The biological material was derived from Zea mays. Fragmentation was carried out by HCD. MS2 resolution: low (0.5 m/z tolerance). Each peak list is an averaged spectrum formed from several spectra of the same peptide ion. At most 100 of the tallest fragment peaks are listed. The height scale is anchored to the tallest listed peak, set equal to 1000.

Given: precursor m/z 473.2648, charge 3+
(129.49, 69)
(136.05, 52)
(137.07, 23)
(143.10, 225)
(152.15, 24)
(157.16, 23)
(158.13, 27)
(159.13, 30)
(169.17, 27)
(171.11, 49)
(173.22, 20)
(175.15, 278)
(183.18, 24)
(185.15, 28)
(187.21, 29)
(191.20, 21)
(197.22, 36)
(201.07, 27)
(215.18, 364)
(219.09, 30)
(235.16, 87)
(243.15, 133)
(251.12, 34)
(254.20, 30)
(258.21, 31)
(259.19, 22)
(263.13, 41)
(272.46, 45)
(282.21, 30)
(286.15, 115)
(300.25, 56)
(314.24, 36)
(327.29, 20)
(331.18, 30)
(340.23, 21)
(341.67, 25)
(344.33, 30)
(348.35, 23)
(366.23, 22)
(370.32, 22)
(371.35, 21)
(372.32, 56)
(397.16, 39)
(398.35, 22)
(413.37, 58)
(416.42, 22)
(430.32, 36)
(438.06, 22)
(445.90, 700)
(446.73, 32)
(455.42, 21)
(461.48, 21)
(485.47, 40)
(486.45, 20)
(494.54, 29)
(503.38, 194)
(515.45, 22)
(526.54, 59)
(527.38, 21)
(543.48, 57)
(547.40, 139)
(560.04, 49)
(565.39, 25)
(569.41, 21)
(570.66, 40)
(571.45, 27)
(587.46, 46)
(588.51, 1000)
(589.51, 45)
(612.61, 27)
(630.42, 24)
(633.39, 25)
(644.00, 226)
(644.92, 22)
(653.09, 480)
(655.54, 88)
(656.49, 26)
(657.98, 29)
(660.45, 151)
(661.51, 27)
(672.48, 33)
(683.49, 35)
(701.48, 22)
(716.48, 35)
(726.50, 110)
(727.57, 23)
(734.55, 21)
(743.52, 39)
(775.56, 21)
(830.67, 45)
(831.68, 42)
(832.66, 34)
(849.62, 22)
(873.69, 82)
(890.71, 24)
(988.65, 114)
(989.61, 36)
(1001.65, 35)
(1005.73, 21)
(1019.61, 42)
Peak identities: y1 +R 175.15 | y4 +LVR 543.48 | y5 +E 672.48 | y6 +A 743.52 | y6^2 372.32 | y7^2 +F 445.90 | y8 +D 1005.73 | y8^2 503.38 | y10^2 +GI 588.51 | y11^2 +E 653.09 | b2 +LE 243.15 | b3 +G 300.25 | y5-NH3 655.54 | y6-NH3 726.50 | y11-H2O^2 644.00 | b3-H2O 282.21 | a2 215.18 | b9 or y8-NH3 988.65 | y5-NH3 M+1 656.49 | y6-NH3 M+1 727.57
Candidates:
- LEGIDFAELVRR [99%]
Chemical formula: C63H104N18O19
Calculated monoisotopic mass: 1416.7725 Da
Backbone bonds with an ion: 9 of 11
Order taken from the database: L9-R11